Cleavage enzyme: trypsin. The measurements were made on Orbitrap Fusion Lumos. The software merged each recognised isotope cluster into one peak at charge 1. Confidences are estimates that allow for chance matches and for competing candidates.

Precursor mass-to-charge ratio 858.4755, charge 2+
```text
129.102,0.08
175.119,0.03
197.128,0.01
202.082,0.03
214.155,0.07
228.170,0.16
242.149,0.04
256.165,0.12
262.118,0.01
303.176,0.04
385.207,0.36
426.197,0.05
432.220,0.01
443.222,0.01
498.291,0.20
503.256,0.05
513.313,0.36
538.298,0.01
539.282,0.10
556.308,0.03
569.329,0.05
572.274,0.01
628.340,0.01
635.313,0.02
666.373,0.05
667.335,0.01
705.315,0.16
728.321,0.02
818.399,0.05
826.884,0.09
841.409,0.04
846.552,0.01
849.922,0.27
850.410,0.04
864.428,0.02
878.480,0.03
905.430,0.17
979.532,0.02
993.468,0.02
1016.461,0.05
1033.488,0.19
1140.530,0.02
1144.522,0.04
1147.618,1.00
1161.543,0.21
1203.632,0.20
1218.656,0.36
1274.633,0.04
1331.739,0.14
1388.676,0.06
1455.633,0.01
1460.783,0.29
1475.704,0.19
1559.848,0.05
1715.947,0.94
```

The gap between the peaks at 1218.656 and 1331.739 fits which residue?
The distance between the peaks is 113.083, which fits the residue mass of leucine or isoleucine (L/I), 113.084.

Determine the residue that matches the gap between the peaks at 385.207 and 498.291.
The distance between the peaks is 113.084, which fits the residue mass of leucine or isoleucine (L/I), 113.084.

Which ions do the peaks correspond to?
1147.618 y10, 1715.947 prec, 513.313 y4, 385.207 b3, 1218.656 y11, 1460.783 y13, 1203.632 b11, 498.291 b4, 228.170 a2, 1331.739 y12, 256.165 b2, 129.102 a1, 214.155 QL-CO internal, 569.329 b5, 1559.848 y14, 242.149 QL internal, 175.119 y1, 878.480 y7, 979.532 y8, 635.313 PATHLD internal, 628.340 y5

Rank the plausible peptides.
[Carbamidomethyl]-VVEIAPATHLDPQLR - fairly confident

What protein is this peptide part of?
Pyruvate carboxylase, mitochondrial (Pc, Q05920), residues 274 to 288; number of other genes with the same peptide: 1.

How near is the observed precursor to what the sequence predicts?
The calculated m/z equals 858.4756; accordingly, the error equals -0.1 ppm.

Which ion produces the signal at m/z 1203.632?
The ion b11 gives the peak at m/z 1203.632; it corresponds to the first 11 residues (VVEIAPATHLD), charge 1+.